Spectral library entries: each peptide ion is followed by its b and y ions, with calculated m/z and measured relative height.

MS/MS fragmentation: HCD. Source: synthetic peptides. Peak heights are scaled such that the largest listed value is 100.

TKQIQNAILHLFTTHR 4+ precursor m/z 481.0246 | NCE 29
(175.1190 24%) y1+
(207.1164 8%) y3++
(230.1499 28%) b2+
(300.1792 14%) b5++
(312.1779 8%) y2+
(342.1944 4%) y8+++
(357.2007 9%) b6++
(358.2085 31%) b3+
(379.8891 6%) y9+++
(387.7165 7%) y6++
(392.7192 9%) b7++
(403.5681 8%) y10+++
(413.2256 15%) y3+
(449.2613 5%) b8++
(456.2459 75%) y7++
(471.2926 28%) b4+
(512.7880 89%) y8++
(514.2732 35%) y4+
(569.3300 92%) y9++
(574.3328 11%) b10++
(599.3511 14%) b5+
(604.8486 67%) y10++
(607.3478 17%) y15+++
(661.3416 68%) y5+
(661.8701 100%) y11++
(704.4090 16%) b12++
(713.3940 10%) b6+
(725.8993 8%) y12++
(774.4257 59%) y6+
(784.4312 11%) b7+
(911.4846 26%) y7+
(1024.5687 12%) y8+

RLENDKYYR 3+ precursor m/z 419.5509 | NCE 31
(175.1190 15%) y1+
(251.1264 3%) y3++
(270.1924 13%) b2+
(315.1739 9%) y4++
(338.1823 40%) y2+
(372.6874 4%) y5++
(399.2350 25%) b3+
(429.7089 4%) y6++
(460.2352 5%) b7++
(494.2302 1%) y7++
(501.2456 100%) y3+
(513.2780 19%) b4+
(550.7722 3%) y8++
(628.3049 40%) b5+
(744.3675 4%) y5+
(756.3999 5%) b6+
(858.4105 1%) y6+
(987.4531 1%) y7+

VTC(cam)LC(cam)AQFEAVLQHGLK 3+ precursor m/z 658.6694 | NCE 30
(147.1128 22%) y1+
(159.1128 4%) y3++
(201.1234 44%) b2+
(317.2183 21%) y3+
(348.2136 6%) y6++
(361.1540 15%) b3+
(397.7478 4%) y7++
(433.2664 7%) y8++
(454.2773 39%) y4+
(474.2381 4%) b4+
(571.3218 12%) y10++
(582.3358 26%) y5+
(634.2687 7%) b5+
(635.3511 12%) y11++
(670.8697 21%) y12++
(695.4199 72%) y6+
(750.8850 100%) y13++
(794.4883 40%) y7+
(807.4271 62%) y14++
(833.3644 14%) b7+
(865.5254 63%) y8+
(887.4424 82%) y15++
(937.9662 39%) y16++
(994.5680 53%) y9+
(1141.6365 63%) y10+
(1180.5126 5%) b10+
(1269.6949 18%) y11+
(1340.7321 18%) y12+
(1500.7628 14%) y13+

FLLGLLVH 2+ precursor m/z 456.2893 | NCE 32
(156.0768 100%) y1+
(255.1452 56%) y2+
(261.1598 59%) b2+
(326.2130 2%) y6++
(368.2292 20%) y3+
(431.2653 2%) b4+
(481.3133 8%) y4+
(538.3348 49%) y5+
(651.4188 76%) y6+
(764.5029 10%) y7+